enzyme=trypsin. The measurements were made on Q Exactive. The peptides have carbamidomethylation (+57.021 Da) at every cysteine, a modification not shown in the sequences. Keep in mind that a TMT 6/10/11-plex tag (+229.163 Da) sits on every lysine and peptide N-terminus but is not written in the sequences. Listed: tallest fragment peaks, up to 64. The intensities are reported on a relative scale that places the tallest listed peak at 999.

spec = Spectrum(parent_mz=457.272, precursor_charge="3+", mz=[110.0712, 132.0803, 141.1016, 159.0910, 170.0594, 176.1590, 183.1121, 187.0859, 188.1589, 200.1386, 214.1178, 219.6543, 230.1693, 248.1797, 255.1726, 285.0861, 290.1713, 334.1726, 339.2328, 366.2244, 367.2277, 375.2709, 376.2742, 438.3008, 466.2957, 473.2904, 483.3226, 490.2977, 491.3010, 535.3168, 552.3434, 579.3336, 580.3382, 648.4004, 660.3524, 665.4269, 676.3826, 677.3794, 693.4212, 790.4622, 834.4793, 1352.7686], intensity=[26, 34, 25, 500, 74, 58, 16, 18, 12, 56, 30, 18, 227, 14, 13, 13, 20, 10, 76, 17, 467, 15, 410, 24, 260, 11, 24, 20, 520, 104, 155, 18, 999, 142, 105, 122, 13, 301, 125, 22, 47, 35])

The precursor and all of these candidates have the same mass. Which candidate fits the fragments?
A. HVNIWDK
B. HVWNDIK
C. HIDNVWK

A; HVNIWDK.

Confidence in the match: 0.99
Ions assigned:
* 110.0712 = immonium H
* 159.0910 = immonium W
* 214.1178 = int. VN
* 230.1693 = tag ion
* 339.2328 = a1
* 367.2277 = b1
* 376.2742 = y1
* 438.3008 = a2
* 466.2957 = b2
* 473.2904 = y2-H2O
* 491.3010 = y2
* 552.3434 = a3
* 580.3382 = b3
* 660.3524 = y3-NH3
* 665.4269 = a4
* 677.3794 = y3
* 693.4212 = b4
* 790.4622 = y4